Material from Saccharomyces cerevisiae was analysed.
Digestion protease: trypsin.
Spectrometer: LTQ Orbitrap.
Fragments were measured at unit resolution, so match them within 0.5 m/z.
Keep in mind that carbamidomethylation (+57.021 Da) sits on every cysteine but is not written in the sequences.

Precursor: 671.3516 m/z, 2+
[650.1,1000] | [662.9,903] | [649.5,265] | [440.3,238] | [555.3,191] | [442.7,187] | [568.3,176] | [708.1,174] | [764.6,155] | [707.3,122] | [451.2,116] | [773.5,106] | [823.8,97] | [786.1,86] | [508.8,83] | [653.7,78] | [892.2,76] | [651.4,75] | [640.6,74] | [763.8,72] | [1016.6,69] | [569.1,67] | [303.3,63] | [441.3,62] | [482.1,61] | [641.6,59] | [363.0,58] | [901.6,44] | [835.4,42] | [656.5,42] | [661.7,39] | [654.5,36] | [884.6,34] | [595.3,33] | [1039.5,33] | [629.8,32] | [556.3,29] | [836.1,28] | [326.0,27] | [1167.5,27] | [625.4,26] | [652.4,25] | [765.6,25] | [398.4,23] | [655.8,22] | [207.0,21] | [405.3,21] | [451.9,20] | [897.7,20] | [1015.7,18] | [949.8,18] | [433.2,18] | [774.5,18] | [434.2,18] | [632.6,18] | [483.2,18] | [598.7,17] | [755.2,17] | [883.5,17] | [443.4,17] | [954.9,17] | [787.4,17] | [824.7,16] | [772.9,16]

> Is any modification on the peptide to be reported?
No reportable modification.

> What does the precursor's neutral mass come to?
Neutral mass: 1340.689 Da; formula: (m/z − 1.00728) × 2.

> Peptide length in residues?
11 amino acid residues.

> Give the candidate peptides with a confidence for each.
EVDPQSARRQR (85%); else EVPDQSARRQR (10%)

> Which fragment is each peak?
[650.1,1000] ? | [662.9,903] ? | [649.5,265] ? | [440.3,238] ? | [555.3,191] ? | [442.7,187] ? | [568.3,176] ? | [708.1,174] ? | [764.6,155] ? | [707.3,122] ? | [451.2,116] y7 2+ | [773.5,106] y6 | [823.8,97] ? | [786.1,86] ? | [508.8,83] ? | [653.7,78] ? | [892.2,76] ? | [651.4,75] ? | [640.6,74] ? | [763.8,72] ? | [1016.6,69] ? | [569.1,67] ? | [303.3,63] y2 | [441.3,62] ? | [482.1,61] ? | [641.6,59] ? | [363.0,58] ? | [901.6,44] y7 | [835.4,42] ? | [656.5,42] b6 | [661.7,39] ? | [654.5,36] ? | [884.6,34] y7-NH3 | [595.3,33] ? | [1039.5,33] b9 | [629.8,32] ? | [556.3,29] ? | [836.1,28] ? | [326.0,27] ? | [1167.5,27] b10 | [625.4,26] ? | [652.4,25] ? | [765.6,25] ? | [398.4,23] ? | [655.8,22] ? | [207.0,21] ? | [405.3,21] ? | [451.9,20] ? | [897.7,20] ? | [1015.7,18] ? | [949.8,18] ? | [433.2,18] ? | [774.5,18] y6 M+1 | [434.2,18] ? | [632.6,18] ? | [483.2,18] ? | [598.7,17] ? | [755.2,17] ? | [883.5,17] ? | [443.4,17] ? | [954.9,17] ? | [787.4,17] ? | [824.7,16] ? | [772.9,16] ?

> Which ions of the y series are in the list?
y2, y6 and y7.

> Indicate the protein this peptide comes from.
Protein SDS24 (SDS24, P38314), residues 512 to 522.

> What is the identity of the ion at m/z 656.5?
It is b6 at m/z 656.5: the first 6 residues (EVDPQS), charge 1+.